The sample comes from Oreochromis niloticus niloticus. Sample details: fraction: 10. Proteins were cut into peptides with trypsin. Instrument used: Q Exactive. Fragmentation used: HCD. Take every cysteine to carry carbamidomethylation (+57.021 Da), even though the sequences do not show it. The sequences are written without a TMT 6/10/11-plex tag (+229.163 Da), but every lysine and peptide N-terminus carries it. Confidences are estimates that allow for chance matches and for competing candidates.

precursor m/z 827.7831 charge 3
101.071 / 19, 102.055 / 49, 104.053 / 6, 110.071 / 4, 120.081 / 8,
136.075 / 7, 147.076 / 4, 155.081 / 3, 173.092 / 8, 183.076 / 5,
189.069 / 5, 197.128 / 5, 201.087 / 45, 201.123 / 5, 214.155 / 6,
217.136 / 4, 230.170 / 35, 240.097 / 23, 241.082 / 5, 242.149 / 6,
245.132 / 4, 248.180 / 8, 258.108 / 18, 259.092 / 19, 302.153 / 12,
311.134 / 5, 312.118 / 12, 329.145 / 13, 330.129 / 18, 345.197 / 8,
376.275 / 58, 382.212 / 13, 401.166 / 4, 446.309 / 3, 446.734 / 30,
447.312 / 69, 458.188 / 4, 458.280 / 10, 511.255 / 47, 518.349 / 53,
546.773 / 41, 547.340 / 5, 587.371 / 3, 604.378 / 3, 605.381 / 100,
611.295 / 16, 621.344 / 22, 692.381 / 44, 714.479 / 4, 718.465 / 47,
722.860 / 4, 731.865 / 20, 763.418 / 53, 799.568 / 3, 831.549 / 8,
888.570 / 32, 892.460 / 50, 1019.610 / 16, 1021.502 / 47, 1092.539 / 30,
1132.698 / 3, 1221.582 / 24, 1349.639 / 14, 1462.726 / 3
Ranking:
- DLYAAEEAEQLMGLISAAK | 0.99
Mods: only the fixed ones
Cleavages seen: 18 of 18
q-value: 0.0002
Source protein: protein O-GlcNAcase (ogal, I3KRB8)
Species: Oreochromis niloticus
Peak identities: imm(Q) = 101.071, imm(E) = 102.055, imm(M) = 104.053, imm(Y) = 136.075, int AE-28 = 173.092, int AE-18 = 183.076, int MG = 189.069, int AE = 201.087, int IS = 201.123, int QL-28 = 214.155, int LM-28 = 217.136, cleaved tag = 230.170, int EQ-18 = 240.097, int EE-18 = 241.082, int QL = 242.149, int LM = 245.132, int EQ = 258.108, int EE = 259.092, int LMG = 302.153, int AEQ-18 = 311.134, int AEE-18 = 312.118, int AEQ = 329.145, int AEE = 330.129, b1 = 345.197, y1 = 376.275, int AAEE = 401.166, y2 = 447.312, int EAEQ = 458.188, b2 = 458.280, y3 = 518.349, y4-18 = 587.371, y4 = 605.381, b3 = 621.344, b4 = 692.381, y5 = 718.465, b5 = 763.418, y6 = 831.549, y7 = 888.570, b6 = 892.460, y8 = 1019.610, b7 = 1021.502, b8 = 1092.539, y9 = 1132.698, b9 = 1221.582, b10 = 1349.639, b11 = 1462.726